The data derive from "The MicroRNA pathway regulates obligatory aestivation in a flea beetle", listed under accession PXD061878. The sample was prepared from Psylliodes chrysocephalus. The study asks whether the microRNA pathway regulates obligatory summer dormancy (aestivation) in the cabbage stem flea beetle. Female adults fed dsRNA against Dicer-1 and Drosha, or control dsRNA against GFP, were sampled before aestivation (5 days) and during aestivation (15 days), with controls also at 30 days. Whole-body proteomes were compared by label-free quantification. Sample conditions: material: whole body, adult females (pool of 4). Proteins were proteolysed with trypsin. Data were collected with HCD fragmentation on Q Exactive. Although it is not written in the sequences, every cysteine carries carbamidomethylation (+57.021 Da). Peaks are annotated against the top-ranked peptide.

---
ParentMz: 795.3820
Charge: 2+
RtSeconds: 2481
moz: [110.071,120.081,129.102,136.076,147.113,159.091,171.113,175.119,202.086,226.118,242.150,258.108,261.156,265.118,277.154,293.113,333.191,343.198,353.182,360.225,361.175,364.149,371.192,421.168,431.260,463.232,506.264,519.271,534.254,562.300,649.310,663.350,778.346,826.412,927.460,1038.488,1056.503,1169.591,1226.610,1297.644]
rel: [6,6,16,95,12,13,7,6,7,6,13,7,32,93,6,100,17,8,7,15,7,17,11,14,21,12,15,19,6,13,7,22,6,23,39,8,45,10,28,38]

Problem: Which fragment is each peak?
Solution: 293.113 is b2, 136.076 is imm. Y, 265.118 is a2, 1056.503 is y9, 927.460 is y8, 1297.644 is y12, 261.156 is y2, 1226.610 is y11, 826.412 is y7, 663.350 is y6, 431.260 is y4, 364.149 is b3, 129.102 is y1-H2O, 506.264 is a5, 360.225 is y3, 421.168 is b4, 242.150 is internal-AGL, 562.300 is y5, 147.113 is y1, 371.192 is internal-EAGL, 1169.591 is y10, 1038.488 is y9-H2O, 343.198 is y3-NH3, 171.113 is internal-GL, 258.108 is internal-EAG, 534.254 is b5

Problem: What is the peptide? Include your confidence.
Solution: YEAGLETYTMAVNK (0.99)